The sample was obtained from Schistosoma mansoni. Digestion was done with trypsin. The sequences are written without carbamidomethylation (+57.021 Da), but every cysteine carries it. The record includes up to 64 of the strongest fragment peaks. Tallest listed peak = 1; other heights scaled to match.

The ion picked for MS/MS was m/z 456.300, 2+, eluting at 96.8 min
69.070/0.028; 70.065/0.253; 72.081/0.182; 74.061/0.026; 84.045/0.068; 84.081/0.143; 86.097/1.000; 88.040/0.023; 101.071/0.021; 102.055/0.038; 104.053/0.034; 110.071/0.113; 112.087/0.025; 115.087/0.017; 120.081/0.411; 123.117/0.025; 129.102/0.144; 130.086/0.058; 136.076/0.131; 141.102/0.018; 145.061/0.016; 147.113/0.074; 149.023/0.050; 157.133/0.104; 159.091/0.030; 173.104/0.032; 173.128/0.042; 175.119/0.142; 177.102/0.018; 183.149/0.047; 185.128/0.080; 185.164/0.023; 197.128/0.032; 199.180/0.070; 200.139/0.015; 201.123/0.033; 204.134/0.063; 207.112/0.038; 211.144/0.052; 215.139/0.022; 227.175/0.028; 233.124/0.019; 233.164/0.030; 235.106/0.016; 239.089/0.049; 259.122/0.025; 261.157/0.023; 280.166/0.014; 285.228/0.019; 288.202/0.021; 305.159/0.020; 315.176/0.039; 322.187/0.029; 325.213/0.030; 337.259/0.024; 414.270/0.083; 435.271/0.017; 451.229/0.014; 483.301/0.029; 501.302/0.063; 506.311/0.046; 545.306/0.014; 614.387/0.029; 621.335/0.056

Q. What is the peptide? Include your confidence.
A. LAILSPLGK, 0.99

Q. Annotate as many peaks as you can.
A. 147.113: y1 | 204.134: y2 | 414.270: y4 | 501.302: y5 | 614.387: y6 | 185.128: b2 | 129.102: y1-H2O | 130.086: y1-NH3 | 157.133: a2 | 173.128: int. LS-CO | 183.149: int. PL-CO | 199.180: int. IL-CO | 201.123: int. LS | 211.144: int. PL | 227.175: int. IL | 70.065: immonium P | 84.081: immonium K-NH3 | 86.097: immonium L/I

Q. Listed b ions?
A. b2.